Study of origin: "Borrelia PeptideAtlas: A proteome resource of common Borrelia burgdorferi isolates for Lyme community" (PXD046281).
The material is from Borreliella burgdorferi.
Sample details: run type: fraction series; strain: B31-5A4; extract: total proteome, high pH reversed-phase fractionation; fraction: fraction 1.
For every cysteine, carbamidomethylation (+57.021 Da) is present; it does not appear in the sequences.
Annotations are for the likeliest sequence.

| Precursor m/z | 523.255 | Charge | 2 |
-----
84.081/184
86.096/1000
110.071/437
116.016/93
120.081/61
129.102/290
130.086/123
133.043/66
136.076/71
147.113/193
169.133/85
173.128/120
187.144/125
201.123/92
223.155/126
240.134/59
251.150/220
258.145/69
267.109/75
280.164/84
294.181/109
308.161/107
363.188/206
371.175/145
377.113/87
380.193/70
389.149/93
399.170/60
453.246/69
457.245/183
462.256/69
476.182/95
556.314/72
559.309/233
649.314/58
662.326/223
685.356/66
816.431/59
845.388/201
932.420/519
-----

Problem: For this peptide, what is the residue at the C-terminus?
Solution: K (lysine).

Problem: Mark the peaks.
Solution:
- y1 +K, 147.113
- y2 +F, 294.181
- y3 +Y, 457.245
- y4 +V, 556.314
- y5 +E, 685.356
- y6 +C, 845.388
- y7 +S, 932.420
- b2 +IS, 201.123
- y1-H2O, 129.102
- y1-NH3, 130.086
- a2, 173.128
- SCE internal, 377.113
- CEV internal, 389.149
- SCEV internal, 476.182
- K-NH3 immonium, 84.081
- L/I immonium, 86.096
- F immonium, 120.081
- C(cam) immonium, 133.043
- Y immonium, 136.076

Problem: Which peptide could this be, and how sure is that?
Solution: ISCEVYFK
Chance of being right: 99%

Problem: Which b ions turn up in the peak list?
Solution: b2.